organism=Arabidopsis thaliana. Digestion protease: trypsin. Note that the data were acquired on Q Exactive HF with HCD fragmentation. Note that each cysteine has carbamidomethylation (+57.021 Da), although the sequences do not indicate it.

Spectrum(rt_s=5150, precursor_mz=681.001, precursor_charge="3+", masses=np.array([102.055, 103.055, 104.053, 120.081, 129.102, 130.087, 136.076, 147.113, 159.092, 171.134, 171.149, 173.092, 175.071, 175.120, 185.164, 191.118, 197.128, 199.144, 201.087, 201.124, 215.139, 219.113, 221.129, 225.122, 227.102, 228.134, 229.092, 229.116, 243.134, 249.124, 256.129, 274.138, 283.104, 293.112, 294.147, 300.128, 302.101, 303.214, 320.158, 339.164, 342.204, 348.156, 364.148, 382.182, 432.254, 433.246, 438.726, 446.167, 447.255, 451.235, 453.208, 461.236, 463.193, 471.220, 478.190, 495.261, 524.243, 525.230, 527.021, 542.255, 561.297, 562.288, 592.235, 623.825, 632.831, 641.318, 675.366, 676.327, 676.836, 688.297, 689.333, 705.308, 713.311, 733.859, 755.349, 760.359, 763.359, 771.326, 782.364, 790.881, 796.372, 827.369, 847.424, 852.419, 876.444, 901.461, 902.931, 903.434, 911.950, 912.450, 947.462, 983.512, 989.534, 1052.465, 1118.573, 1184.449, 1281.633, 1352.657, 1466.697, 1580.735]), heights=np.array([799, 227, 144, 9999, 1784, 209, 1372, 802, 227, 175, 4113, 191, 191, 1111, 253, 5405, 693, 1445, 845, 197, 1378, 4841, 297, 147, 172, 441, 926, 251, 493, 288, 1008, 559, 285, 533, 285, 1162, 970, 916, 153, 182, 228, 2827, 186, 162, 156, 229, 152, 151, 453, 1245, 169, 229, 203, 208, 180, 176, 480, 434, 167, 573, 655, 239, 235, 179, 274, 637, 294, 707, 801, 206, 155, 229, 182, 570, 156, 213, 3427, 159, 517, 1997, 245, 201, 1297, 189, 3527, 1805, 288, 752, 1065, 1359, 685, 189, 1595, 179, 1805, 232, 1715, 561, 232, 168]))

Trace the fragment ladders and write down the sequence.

In neutral form, the 3+ precursor at m/z 681.001 has a mass of 2039.981 Da.

y-ion series, C-terminus onward, starting at 19.018 (water plus a proton):
y1 175.120: +156.102 = R
y2 303.214: +128.094 = K
y3 432.254: +129.040 = E
y4 561.297: +129.043 = E
y5 676.327: +115.030 = D
y6 763.359: +87.032 = S
y7 876.444: +113.085 = L/I
y8 989.534: +113.090 = L/I
y9 1118.573: +129.039 = E
y10 1281.633: +163.060 = Y
y11 1352.657: +71.024 = A
y12 1466.697: +114.040 = N
y13 1580.735: +114.038 = N
MH+ - last y ion: 460.25 = a stretch of undetermined residues

Reading the b ions from the N-terminus, with a proton (1.007) as the start:
b2 219.113: +218.106 = a gap (could be A + F, in either order)
b3 348.156: +129.043 = E
b4 461.236: +113.080 = L/I
b6 689.333: +228.097 = a gap (could be D + L/I, or E + V, or M + P, or N + N, in either order)
b7 760.359: +71.026 = A
b9 1052.465: +292.106 = a gap (could be E + Y, in either order)

These singly charged ions give only part of the sequence: {218.106}ELNNAYELLSDEEKR. Each L may be isoleucine.

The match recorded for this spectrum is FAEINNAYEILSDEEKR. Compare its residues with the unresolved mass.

FA accounts for the 218.106 gap (calc. 218.106).
Whole peptide: calculated 2039.980 Da, measured 2039.981.

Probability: 0.99
Identified fragments: imm(E) 102.055 | imm(F) 120.081 | imm(Y) 136.076 | int AE-CO 173.092 | y1 175.120 | a2 191.118 | int AE 201.087 | int LS 201.124 | int EI-CO 215.139 | b2 219.113 | int EI-H2O 225.122 | int IN 228.134 | int NN 229.092 | int EI 243.134 | int YE 293.112 | int NNA 300.128 | y2 303.214 | a3 320.158 | b3 348.156 | int AYE 364.148 | y6++ 382.182 | y3 432.254 | a4 433.246 | y7++ 438.726 | b4 461.236 | int NNAY 463.193 | int EINN 471.220 | int NAYE 478.190 | y8++ 495.261 | y4 561.297 | y10++ 641.318 | y5 676.327 | y11++ 676.836 | b6 689.333 | y12++ 733.859 | b7 760.359 | y6 763.359 | y13-NH3++ 782.364 | y13++ 790.881 | y14++ 847.424 | y7 876.444 | y15-H2O++ 902.931 | y15-NH3++ 903.434 | y15++ 911.950 | y15++ isotope 912.450 | y16++ 947.462 | y8 989.534 | b9 1052.465 | y9 1118.573 | y10 1281.633 | y11 1352.657 | y12 1466.697 | y13 1580.735